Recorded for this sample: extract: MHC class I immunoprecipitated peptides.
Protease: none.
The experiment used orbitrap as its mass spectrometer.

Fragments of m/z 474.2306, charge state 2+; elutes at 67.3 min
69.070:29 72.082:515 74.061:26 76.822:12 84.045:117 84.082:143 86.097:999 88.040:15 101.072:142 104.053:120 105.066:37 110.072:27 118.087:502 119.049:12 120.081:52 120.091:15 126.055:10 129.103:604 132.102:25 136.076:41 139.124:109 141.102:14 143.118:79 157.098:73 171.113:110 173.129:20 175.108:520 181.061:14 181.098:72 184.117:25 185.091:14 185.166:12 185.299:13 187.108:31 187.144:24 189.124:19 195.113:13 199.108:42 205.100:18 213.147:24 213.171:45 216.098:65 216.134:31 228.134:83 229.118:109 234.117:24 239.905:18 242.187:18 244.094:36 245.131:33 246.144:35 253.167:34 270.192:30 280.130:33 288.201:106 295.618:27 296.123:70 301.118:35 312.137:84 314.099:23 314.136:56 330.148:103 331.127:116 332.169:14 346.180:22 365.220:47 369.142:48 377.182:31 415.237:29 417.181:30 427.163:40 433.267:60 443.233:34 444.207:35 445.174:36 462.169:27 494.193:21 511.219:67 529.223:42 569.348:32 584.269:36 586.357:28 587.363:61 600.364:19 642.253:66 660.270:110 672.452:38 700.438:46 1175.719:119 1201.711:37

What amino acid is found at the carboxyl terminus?
V, that is, valine.

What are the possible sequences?
1) SQDPTMIGV (prob. 99%)

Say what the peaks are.
118.087 = y1; 175.108 = y2; 216.098 = b2; 331.127 = b3; 529.223 = b5; 660.270 = b6; 157.098 = y2-H2O; 314.099 = b3-NH3; 511.219 = b5-H2O; 642.253 = b6-H2O; 143.118 = internal IG-CO; 171.113 = internal IG; 181.098 = internal PT-H2O; 199.108 = internal PT; 244.094 = internal QD; 245.131 = internal MI; 296.123 = internal DPT-H2O; 312.137 = internal PTM-H2O; 314.136 = internal DPT; 330.148 = internal PTM; 346.180 = internal TMI; 443.233 = internal PTMI; 445.174 = internal DPTM; 72.082 = immonium V; 74.061 = immonium T; 84.045 = immonium Q-NH3; 86.097 = immonium L/I; 88.040 = immonium D; 101.072 = immonium Q; 104.053 = immonium M